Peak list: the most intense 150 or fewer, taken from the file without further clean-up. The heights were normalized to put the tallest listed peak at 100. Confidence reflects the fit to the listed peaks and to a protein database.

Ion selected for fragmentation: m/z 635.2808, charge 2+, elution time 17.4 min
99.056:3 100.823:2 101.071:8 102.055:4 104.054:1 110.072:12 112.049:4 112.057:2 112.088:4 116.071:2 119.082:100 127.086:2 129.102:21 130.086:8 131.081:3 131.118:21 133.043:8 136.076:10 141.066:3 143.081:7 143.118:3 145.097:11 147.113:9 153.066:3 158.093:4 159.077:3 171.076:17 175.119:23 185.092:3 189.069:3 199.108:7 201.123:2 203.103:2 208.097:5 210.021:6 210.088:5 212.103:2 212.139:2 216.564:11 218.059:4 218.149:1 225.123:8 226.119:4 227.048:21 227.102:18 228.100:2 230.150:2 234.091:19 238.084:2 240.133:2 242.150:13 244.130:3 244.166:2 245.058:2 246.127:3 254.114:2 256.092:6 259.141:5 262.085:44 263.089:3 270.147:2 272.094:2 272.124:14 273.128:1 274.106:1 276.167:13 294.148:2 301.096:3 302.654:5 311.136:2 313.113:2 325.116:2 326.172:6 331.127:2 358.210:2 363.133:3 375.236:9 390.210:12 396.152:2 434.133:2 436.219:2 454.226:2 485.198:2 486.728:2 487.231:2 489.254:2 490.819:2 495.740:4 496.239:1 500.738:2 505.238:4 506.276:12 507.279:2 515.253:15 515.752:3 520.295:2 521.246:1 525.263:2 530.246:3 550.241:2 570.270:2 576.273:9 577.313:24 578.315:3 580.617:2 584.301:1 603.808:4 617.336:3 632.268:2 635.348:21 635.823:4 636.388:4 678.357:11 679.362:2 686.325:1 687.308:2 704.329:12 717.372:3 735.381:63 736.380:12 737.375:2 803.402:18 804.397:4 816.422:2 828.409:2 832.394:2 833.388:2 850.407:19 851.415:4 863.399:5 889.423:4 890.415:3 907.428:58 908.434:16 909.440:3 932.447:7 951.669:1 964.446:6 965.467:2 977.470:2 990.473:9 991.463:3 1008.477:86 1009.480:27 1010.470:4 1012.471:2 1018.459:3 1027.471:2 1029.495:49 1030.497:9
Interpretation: TC[+57.0215]TGDGTAMVTR
Confidence: 99%
Molecular formula: C48H84N16O20S2 | Error: -1.5 ppm | Share of listed intensity explained: 43% | Bonds covered: 10 of 11 | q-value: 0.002 | Observed mass: 1268.547 Da | Stretches of unproven order: T1-C2
Peaks accounted for: 175.119 y1, 276.167 y2, 375.236 y3, 506.276 y4, 577.313 y5, 678.357 y6, 735.381 y7, 850.407 y8, 907.428 y9, 1008.477 y10, 262.085 b2, 363.133 b3, 158.093 y1-NH3, 259.141 y2-NH3, 358.210 y3-NH3, 489.254 y4-NH3, 717.372 y7-H2O, 832.394 y8-H2O, 833.388 y8-NH3, 889.423 y9-H2O, 990.473 y10-H2O, 495.740 y10-H2O++, 234.091 a2, 131.081 int. TG-CO, 141.066 int. TG-H2O, 159.077 int. TG, 201.123 int. VT, 331.127 int. TGDG, 434.133 int. C[+57.0215]TGD, 104.054 imm(M), 112.088 imm(R-NH3), 133.043 imm(C(cam)), 263.089 b2 iso1, 496.239 y10-H2O++ iso1, 507.279 y4 iso1, 578.315 y5 iso1, 679.362 y6 iso1, 736.380 y7 iso1, 851.415 y8 iso1, 908.434 y9 iso1, 909.440 y9 iso2, 1009.480 y10 iso1

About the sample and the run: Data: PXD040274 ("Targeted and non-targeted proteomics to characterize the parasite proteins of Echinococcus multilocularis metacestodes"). The sample was taken from Echinococcus multilocularis. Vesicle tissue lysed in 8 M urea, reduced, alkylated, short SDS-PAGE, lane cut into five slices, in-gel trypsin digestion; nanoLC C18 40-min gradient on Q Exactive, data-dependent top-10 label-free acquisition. The protein sample was treated with trypsin for digestion. The fragments were produced by HCD.